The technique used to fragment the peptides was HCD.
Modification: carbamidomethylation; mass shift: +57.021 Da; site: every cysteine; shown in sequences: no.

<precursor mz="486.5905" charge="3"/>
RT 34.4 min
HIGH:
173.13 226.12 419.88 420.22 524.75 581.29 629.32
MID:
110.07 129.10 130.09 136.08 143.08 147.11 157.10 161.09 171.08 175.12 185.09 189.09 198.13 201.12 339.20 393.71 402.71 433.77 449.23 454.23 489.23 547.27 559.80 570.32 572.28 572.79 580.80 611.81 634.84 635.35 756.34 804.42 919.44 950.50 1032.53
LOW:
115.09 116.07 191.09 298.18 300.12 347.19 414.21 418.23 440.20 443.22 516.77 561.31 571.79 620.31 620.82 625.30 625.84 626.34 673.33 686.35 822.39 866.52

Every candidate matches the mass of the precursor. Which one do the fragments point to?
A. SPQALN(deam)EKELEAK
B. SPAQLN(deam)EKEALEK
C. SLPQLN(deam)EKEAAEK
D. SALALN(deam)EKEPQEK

Result: C, SLPQLN(deam)EKEAAEK.

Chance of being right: 0.99
Peak assignments:
- 129.10: y1-H2O
- 130.09: y1-NH3
- 147.11: y1
- 173.13: a2
- 201.12: b2
- 298.18: b3
- 339.20: int LPQ
- 347.19: y3
- 393.71: y7-H2O^2+
- 402.71: y7^2+
- 418.23: y4
- 419.88: y11^3+
- 420.22: y11^3+ isotope
- 454.23: int PQLN(deam)
- 516.77: y9^2+
- 547.27: y5
- 571.79: y10-H2O^2+
- 572.28: y10-NH3^2+
- 572.79: y10-NH3^2+ isotope
- 580.80: y10^2+
- 620.31: y11-H2O^2+
- 620.82: y11-NH3^2+
- 629.32: y11^2+
- 804.42: y7
- 919.44: y8
- 1032.53: y9